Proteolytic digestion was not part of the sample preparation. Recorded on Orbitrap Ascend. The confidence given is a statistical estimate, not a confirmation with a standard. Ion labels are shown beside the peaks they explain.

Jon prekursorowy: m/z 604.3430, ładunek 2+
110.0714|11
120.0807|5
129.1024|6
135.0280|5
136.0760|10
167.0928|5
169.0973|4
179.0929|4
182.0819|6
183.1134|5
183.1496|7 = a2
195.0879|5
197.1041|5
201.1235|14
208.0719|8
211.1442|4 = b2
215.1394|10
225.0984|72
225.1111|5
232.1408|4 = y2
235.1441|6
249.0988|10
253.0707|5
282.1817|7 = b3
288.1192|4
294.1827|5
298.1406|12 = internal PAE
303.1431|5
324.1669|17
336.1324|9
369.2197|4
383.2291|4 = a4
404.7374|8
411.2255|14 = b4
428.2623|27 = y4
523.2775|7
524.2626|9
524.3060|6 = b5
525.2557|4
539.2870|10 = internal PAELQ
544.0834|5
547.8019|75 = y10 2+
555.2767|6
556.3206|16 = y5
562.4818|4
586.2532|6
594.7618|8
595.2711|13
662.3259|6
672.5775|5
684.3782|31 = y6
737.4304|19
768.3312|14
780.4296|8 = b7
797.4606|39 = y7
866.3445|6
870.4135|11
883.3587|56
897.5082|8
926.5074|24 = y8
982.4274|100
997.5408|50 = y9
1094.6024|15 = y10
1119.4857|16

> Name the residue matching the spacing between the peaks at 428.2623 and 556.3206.
Gap: 128.0583 | Match: glutamine (Q) | Residue mass: 128.0586

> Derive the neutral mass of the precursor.
Result 1206.671 Da; calc: (m/z − 1.00728) × 2.

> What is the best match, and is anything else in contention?
LPAELQQPVGR
Confidence: secure
Alternative assignments: n/a
Probable second peptide in the scan: SHVDDEYRW, 2+, precursor 603.76. Ions: b2 225.0984, b3 324.1669, y3 524.2626, y5 768.3312, y6 883.3587, y7 982.4274, y8 1119.4857